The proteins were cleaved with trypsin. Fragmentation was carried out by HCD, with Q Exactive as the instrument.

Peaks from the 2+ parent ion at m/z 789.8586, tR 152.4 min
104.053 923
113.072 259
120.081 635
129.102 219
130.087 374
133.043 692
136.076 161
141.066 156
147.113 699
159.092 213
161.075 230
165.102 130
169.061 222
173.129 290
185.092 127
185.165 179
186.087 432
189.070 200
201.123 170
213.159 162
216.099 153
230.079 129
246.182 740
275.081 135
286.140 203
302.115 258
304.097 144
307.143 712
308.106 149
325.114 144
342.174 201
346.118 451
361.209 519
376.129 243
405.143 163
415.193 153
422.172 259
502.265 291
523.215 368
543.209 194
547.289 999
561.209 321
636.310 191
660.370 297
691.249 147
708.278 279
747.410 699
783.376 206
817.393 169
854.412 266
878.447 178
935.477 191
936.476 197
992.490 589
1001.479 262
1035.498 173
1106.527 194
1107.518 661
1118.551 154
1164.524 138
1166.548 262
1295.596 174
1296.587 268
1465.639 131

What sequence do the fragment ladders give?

At charge 2+, a precursor m/z of 789.8586 gives a neutral mass of 1577.703 Da.

y-ion ladder, read starting at the C-terminus, from H2O plus a proton (19.018):
y1 147.113: +128.095 = K
y2 307.143: +160.030 = C(+57.02)
y3 422.172: +115.029 = D
y4 523.215: +101.043 = T
y5 636.310: +113.095 = L/I
y6 783.376: +147.066 = F
y7 854.412: +71.036 = A
y8 1001.479: +147.067 = F
y9 1164.524: +163.045 = Y
Gap from the last y ion to MH+: 414.19 = an unassigned stretch

Together the steps give [414.19 Da]YFAFLTDC[Carbamidomethyl]K, with each open stretch written as its mass. I and L are not distinguished.

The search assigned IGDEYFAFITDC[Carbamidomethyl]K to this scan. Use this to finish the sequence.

414.19 = IGDE (calculated 414.175)
Total: 1577.707 Da calculated, 1577.703 Da from the precursor.

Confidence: very high
Fragment matches: 120.081 -> imm. F | 129.102 -> y1-H2O | 130.087 -> y1-NH3 | 133.043 -> imm. C(cam) | 136.076 -> imm. Y | 147.113 -> y1 | 286.140 -> b3 | 307.143 -> y2 | 405.143 -> y3-NH3 | 422.172 -> y3 | 523.215 -> y4 | 636.310 -> y5 | 783.376 -> y6 | 854.412 -> y7 | 1001.479 -> y8 | 1164.524 -> y9 | 1465.639 -> y12
Looks chimeric with: ANC[Carbamidomethyl]SQFC[Carbamidomethyl]TTGMDGGMSIWDVK [z=3] - 186.087 -> b2 | 246.182 -> y2 | 346.118 -> b3 | 361.209 -> y3 | 547.289 -> y4 | 561.209 -> b5 | 660.370 -> y5 | 708.278 -> b6 | 747.410 -> y6 | 878.447 -> y7 | 992.490 -> y9 | 1107.518 -> y10